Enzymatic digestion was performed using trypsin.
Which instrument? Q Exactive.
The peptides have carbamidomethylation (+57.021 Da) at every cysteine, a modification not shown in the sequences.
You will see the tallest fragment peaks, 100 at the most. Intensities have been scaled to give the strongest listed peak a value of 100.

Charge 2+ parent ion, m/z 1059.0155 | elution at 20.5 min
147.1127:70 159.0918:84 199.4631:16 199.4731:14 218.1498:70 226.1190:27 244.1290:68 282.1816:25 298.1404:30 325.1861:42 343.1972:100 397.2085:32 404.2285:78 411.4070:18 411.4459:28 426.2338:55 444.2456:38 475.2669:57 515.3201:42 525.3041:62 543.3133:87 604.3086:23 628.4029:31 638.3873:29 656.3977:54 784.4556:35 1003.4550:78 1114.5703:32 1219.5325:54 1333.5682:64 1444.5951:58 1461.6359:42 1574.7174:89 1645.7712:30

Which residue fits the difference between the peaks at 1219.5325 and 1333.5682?
It works out to 114.0357, which fits asparagine (N) (residue mass 114.0429).

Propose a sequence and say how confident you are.
#1 KDVTVLQNTDGNNNEAWAK: 98%

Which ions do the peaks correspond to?
147.1127 -> y1, 159.0918 -> immonium W, 218.1498 -> y2, 226.1190 -> b2-H2O, 244.1290 -> b2, 325.1861 -> b3-H2O, 343.1972 -> b3, 404.2285 -> y3, 426.2338 -> b4-H2O, 444.2456 -> b4, 475.2669 -> y4, 515.3201 -> a5, 525.3041 -> b5-H2O, 543.3133 -> b5, 604.3086 -> y5, 628.4029 -> a6, 638.3873 -> b6-H2O, 656.3977 -> b6, 784.4556 -> b7, 1003.4550 -> y9, 1114.5703 -> b10, 1219.5325 -> y11, 1333.5682 -> y12, 1444.5951 -> y13-NH3, 1461.6359 -> y13, 1574.7174 -> y14

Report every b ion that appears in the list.
b2, b3, b4, b5, b6, b7 and b10.

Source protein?
Lactotransferrin (LTF, P02788), residues 565 to 583.

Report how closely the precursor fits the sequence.
The calculated m/z comes out at 1059.0165, for an error of -1.0 ppm.